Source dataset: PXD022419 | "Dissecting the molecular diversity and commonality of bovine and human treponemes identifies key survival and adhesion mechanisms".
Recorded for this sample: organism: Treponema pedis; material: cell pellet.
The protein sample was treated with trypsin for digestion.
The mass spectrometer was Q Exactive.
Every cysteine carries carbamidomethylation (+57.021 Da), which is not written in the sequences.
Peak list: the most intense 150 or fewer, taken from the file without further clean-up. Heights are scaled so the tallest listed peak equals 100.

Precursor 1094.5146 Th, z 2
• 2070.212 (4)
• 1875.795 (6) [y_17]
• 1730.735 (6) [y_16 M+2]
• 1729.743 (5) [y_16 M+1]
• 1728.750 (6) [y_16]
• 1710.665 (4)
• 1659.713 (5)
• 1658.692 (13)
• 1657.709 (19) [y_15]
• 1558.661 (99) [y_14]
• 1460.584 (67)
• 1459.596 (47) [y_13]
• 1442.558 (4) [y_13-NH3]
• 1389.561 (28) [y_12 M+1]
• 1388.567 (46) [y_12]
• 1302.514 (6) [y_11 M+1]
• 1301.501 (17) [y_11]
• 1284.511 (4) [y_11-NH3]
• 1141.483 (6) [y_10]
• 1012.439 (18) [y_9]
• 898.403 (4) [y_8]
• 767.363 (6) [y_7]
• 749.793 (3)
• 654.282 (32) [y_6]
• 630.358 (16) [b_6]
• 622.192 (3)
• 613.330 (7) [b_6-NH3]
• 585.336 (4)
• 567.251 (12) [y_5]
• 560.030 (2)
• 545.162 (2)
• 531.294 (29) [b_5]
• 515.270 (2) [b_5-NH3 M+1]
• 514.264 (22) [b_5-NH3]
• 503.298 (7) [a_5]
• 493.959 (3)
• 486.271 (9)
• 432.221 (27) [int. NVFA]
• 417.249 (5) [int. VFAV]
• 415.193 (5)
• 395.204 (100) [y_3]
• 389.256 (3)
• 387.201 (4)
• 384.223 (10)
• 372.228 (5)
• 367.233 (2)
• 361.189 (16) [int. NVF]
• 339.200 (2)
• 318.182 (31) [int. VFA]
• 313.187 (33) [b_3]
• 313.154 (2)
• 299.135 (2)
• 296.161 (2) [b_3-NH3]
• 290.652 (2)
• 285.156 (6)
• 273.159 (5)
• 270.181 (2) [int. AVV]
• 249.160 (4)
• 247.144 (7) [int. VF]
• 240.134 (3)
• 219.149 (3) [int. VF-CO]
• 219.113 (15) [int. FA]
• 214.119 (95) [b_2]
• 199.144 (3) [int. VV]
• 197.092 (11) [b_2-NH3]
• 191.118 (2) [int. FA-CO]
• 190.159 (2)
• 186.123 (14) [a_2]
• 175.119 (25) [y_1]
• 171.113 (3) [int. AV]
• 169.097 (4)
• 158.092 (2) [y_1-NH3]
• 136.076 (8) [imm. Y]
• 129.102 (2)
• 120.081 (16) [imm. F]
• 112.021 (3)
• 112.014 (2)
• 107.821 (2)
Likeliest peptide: VNVFAVVASCENMISGDGYR
Confidence: confident
Theoretical neutral mass: 2187.0089 Da; Error: +2.6 ppm; Intensity explained: 82%; Cleavages seen: 16 of 19; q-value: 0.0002; Precursor neutral mass: 2187.015 Da; Order not shown by the fragments: V1-N2, G16-D17, G18-Y19